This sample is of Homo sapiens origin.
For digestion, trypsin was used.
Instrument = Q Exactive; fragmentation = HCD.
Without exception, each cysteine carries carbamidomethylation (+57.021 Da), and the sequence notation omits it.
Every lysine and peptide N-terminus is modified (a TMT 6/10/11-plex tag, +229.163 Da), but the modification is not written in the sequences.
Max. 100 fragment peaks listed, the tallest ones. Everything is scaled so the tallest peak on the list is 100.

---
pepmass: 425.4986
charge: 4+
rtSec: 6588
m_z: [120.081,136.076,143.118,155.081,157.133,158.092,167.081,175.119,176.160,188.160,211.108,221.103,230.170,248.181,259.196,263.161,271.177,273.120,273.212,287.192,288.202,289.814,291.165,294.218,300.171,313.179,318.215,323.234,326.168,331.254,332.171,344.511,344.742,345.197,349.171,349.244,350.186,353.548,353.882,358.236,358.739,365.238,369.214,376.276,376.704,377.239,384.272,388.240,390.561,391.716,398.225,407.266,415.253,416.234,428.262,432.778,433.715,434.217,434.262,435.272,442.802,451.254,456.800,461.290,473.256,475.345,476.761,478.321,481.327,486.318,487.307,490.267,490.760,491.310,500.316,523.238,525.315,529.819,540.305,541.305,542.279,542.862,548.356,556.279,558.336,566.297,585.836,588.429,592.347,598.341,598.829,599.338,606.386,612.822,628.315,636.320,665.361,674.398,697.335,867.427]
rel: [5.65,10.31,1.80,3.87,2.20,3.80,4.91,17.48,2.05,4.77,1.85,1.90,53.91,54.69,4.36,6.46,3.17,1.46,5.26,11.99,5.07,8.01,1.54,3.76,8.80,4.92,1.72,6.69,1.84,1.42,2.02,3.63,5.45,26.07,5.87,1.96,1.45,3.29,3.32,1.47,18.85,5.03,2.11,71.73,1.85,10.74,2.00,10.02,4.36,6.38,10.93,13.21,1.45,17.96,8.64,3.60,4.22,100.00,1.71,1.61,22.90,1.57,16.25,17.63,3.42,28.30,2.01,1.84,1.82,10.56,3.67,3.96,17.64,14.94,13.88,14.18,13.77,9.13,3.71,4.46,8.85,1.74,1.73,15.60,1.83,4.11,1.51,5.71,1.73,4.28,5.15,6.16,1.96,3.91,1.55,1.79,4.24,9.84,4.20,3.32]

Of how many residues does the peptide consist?
Residue count: 10.

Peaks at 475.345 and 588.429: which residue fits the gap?
The gap equals 113.084 and corresponds to leucine or isoleucine (L/I), which has a residue mass of 113.084.

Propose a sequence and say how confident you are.
DHRNDIMLVK
Confidence: almost certain, 99%

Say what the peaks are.
376.28 y1+, 475.35 y2+, 588.43 y3+, 345.20 b1+, 376.70 b4++, 867.43 b5+, 434.22 b5++, 289.81 b5+++, 490.76 b6++, 556.28 b7++, 612.82 b8++, 523.24 internal HRND, 230.17 cleaved tag

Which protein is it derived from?
Kallikrein-11 (KLK11, Q9UBX7), residues 138 to 147.

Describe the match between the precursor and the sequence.
The calculated m/z comes out at 425.4986, for an error of 0.0 ppm.